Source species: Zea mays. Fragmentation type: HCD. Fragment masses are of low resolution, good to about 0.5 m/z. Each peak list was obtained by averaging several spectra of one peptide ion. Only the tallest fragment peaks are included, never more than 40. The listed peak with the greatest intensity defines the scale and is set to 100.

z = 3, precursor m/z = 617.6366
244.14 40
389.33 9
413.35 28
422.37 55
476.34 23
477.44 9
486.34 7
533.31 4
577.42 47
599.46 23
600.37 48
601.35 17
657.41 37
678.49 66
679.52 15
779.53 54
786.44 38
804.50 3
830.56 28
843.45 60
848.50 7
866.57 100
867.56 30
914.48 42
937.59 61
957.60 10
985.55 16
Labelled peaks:
389.33 y3 +TLR
476.34 y4 +S
577.42 y5 +T
678.49 y6 +T
779.53 y7 +T
866.57 y8 +S
937.59 y9 +A
533.31 y11^2 +GA
804.50 y19^2
244.14 b2 +SR
600.37 b8
657.41 b9 +G
786.44 b10 +E
843.45 b11 +G
422.37 b11^2
914.48 b12 +A
985.55 b13 +A
848.50 y8-H2O
413.35 b11-H2O^2
477.44 y4 iso1
601.35 b8 iso1
679.52 y6 iso1
867.56 y8 iso1
Top candidate: SRGGGGAGGEGAASTTTSTLR 0.99
Molecular formula: C71H123N27O31 | Backbone bonds with an ion: 12 of 20